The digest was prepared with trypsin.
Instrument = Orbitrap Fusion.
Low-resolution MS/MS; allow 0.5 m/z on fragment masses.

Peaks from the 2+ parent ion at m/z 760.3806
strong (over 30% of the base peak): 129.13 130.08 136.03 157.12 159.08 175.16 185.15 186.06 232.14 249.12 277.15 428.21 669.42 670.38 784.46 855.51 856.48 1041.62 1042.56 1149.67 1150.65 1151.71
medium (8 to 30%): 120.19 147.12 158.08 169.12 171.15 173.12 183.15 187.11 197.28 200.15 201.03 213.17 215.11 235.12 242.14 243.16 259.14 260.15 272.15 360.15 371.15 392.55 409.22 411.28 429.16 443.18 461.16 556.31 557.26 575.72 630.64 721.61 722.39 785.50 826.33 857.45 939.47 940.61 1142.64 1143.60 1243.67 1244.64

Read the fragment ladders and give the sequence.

Precursor (2+) at m/z 760.3806: neutral mass 1518.747 Da.

Beginning at water plus a proton (19.018), read the y ions from the C-terminus:
y1 175.16: +156.14 = R
y2 232.14: +56.98 = G
y4 428.21: +196.07 = perhaps P + V (order unknown)
y5 556.31: +128.10 = K/Q
y6 669.42: +113.11 = L/I
y7 784.46: +115.04 = D
y8 855.51: +71.05 = A
y9 1041.62: +186.11 = W
y10 1142.64: +101.02 = T
y11 1243.67: +101.03 = T
Remaining mass between the last y ion and MH+: 276.08 = perhaps E + F, or E + M(+15.99), or L/I + Y (order unknown)

That gives [276.08]TTWADL(K/Q)[196.07]GR; these steps do not settle the rest. Any L could be I.

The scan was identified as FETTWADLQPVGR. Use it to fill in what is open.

276.08 = FE (calculated 276.111)
196.07 = PV (calculated 196.121)
Calculated mass 1518.747 Da; observed 1518.747 Da.

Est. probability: 99%
What each peak is: 157.12 -> y1-18 | 159.08 -> imm. W | 175.16 -> y1 | 215.11 -> y2-17 | 232.14 -> y2 | 249.12 -> a2 | 259.14 -> b2-18 | 277.15 -> b2 | 360.15 -> b3-18 | 411.28 -> y4-17 | 428.21 -> y4 | 429.16 -> y4 13C | 461.16 -> b4-18 | 556.31 -> y5 | 669.42 -> y6 | 670.38 -> y6 13C | 784.46 -> y7 | 785.50 -> y7 13C | 855.51 -> y8 | 856.48 -> y8 13C | 1041.62 -> y9 | 1042.56 -> y9 13C | 1142.64 -> y10 | 1143.60 -> y10 13C | 1243.67 -> y11